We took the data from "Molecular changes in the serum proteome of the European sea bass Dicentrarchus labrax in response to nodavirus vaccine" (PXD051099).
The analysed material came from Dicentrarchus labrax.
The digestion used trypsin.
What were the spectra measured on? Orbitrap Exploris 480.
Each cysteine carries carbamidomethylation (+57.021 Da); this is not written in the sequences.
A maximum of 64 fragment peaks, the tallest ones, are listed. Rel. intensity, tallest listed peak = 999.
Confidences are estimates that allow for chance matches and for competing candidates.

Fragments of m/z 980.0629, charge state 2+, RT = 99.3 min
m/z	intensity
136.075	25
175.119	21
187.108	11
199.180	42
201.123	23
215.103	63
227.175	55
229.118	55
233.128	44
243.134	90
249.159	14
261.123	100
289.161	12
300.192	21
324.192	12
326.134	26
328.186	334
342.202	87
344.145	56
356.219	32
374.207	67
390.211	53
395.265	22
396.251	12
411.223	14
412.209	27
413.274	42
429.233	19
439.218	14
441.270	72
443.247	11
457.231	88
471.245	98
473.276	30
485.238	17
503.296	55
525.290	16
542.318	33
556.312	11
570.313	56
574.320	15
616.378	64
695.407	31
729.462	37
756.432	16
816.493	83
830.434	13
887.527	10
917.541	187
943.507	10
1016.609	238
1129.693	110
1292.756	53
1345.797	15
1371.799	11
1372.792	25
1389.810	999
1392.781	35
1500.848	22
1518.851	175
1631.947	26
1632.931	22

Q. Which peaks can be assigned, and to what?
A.
136.075: imm. Y
175.119: y1
187.108: a2
199.180: int(LL-CO)
201.123: int(VT)
215.103: b2
227.175: int(LL)
229.118: int(DL)
233.128: int(PY-CO)
243.134: int(LE)
261.123: int(PY)
289.161: y2
300.192: a3
328.186: b3
342.202: int(DLL)
356.219: int(LLE)
374.207: int(PYI)
390.211: y3
413.274: a4
441.270: b4
471.245: int(DLLE)
473.276: int(PYIV)
503.296: y4
542.318: a5
570.313: b5
574.320: int(PYIVT)
616.378: y5
695.407: y12(2+)
729.462: y6
816.493: y7
830.434: b7
917.541: y8
943.507: b8
1016.609: y9
1129.693: y10
1292.756: y11
1371.799: y12-H2O
1372.792: y12-NH3
1389.810: y12
1500.848: y13-H2O
1518.851: y13
1631.947: y14

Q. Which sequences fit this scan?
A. VDLLEPYIVTSIIITNR
How sure: 0.99

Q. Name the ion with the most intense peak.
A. The peak at m/z 1389.810 is assigned to y12, which represents the last 12 residues (PYIVTSIIITNR), charge 1+.

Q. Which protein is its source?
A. F5/8 type C domain-containing protein (LOC127367571, A0A8C4GEH6), residues 73 to 89 (not unique: other genes encoding it, 2).

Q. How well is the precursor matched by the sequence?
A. Calculated m/z 980.0617 implies an error of +1.2 ppm.